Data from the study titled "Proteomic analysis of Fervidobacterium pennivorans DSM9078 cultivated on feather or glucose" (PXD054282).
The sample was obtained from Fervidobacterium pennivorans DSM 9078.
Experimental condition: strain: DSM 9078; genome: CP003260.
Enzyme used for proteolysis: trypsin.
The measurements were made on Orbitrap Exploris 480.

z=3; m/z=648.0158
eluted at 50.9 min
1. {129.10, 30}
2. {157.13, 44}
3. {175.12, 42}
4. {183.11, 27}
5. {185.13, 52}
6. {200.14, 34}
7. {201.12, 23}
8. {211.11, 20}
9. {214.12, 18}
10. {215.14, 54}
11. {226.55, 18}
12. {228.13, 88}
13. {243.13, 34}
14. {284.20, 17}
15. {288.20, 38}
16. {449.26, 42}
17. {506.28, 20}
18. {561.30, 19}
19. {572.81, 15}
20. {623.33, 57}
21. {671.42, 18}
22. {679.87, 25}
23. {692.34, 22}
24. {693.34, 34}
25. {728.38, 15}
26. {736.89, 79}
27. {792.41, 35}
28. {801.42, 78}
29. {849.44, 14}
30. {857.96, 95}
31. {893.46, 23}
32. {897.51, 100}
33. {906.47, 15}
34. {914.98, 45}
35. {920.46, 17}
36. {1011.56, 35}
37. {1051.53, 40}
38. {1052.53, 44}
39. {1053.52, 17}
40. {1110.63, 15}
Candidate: LNLENITGEKAEELGRR
Conf.: 99%
Not ruled out: n/a
Modified residues: none
Formula: C81H140N26O29
Precursor error: -1.2 ppm
Cleavages seen: 8 of 16
Neutral mass: 1941.026 Da
Stretches of unproven order: G8-R16
Matched peaks: {"y1": 175.12, "a2": 200.14, "b2-NH3": 211.11, "internal IT": 215.14, "b2": 228.13, "internal LE": 243.13, "y10 2+": 572.81, "y11 2+": 623.33, "y12 2+": 679.87, "y13-NH3 2+": 728.38, "y13 2+": 736.89, "y14-H2O 2+": 792.41, "y14 2+": 801.42, "y15-NH3 2+": 849.44, "y15 2+": 857.96, "y16-NH3 2+": 906.47, "y16 2+": 914.98}